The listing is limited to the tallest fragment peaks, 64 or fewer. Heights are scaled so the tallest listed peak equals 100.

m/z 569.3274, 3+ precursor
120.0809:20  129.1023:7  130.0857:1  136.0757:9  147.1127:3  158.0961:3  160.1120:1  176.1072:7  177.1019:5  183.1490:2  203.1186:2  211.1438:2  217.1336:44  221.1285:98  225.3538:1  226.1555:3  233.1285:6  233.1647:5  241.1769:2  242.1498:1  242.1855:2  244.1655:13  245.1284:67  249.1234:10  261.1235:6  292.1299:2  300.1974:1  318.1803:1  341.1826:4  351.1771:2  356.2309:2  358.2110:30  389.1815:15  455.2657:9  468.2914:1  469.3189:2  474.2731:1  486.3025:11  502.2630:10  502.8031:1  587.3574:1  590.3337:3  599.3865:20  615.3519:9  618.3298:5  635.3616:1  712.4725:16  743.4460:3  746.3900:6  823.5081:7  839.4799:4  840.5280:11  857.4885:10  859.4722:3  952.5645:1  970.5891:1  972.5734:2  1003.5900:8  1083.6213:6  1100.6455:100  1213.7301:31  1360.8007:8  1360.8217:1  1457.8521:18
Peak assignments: 147.1127 y1+ +K, 244.1655 y2+ +P, 358.2110 y3+ +N, 486.3025 y4+ +K, 599.3865 y5+ +L, 300.1974 y5++, 712.4725 y6+ +I, 840.5280 y7+ +Q, 1003.5900 y8+ +Y, 1100.6455 y9+ +P, 1213.7301 y10+ +L, 1360.8007 y11+ +F, 1457.8521 y12+ +P, 249.1234 b2+ +TF, 129.1023 y1-H2O+, 130.0857 y1-NH3+, 226.1555 y2-H2O+, 341.1826 y3-NH3+, 468.2914 y4-H2O+, 823.5081 y7-NH3+, 1083.6213 y9-NH3+, 221.1285 a2+, 318.1803 a3+, 183.1490 int(LP-CO), 211.1438 int(LP), 217.1336 int(FP-CO), 233.1285 int(PY-CO), 242.1498 int(QI), 242.1855 int(LK), 245.1284 int(FP), 261.1235 int(PY), 292.1299 int(YQ), 356.2309 int(LKN), 389.1815 int(PYQ), 455.2657 int(PFLP), 502.2630 int(LPYQ), 615.3519 int(PYQIL), 618.3298 int(PFLPY), 743.4460 int(PYQILK), 746.3900 int(PFLPYQ), 120.0809 imm(F), 136.0757 imm(Y)
Possible identities:
  TFPFLPYQILKNPK	almost certain, 99%
Backbone bonds with an ion: 12 of 13 | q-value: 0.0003 | Protein: Delta(24(24(1)))-sterol reductase ERG4 (ERG4, P25340) | Protein positions: 369-382 | Neutral mass: 1704.960 Da

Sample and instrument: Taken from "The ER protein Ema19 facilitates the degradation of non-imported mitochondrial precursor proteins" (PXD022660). Species in the dataset: Chlamydomonas reinhardtii and Saccharomyces cerevisiae. Conditions of this sample: material: cell lysate; medium: full medium with 2% glucose; extract: GFP-Trap co-immunoprecipitation, on-bead tryptic digest. Peptides were generated by digestion with trypsin. Mass spectrometer used: Q Exactive HF. Peaks come from MaxQuant's processed lists, in which most multiply charged fragments are given as 1+.